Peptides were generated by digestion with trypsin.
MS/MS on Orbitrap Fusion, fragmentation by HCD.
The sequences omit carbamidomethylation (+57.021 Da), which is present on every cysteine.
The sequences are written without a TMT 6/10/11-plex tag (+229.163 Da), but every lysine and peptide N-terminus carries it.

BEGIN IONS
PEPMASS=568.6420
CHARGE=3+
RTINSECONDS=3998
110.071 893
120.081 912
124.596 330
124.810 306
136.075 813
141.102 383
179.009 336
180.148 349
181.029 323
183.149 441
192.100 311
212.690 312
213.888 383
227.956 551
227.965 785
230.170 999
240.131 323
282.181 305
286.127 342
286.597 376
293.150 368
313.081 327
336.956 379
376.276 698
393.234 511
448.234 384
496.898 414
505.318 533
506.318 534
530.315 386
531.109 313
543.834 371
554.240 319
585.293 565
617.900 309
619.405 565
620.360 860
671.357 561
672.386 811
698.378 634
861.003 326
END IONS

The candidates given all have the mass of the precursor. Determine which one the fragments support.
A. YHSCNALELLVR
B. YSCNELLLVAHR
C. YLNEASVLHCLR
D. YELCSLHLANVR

YLNEASVLHCLR (C). The b and y ions that match come to 1 for A, 1 for B, 7 for C and 1 for D.

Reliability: 0.99
Annotation: tag ion at 230.170 | imm H at 110.071 | b3 at 620.360 | imm Y at 136.075 | y5 at 698.378 | y4 at 585.293 | b2 at 506.318 | b1 at 393.234 | y3 at 448.234 | y4^2 at 293.150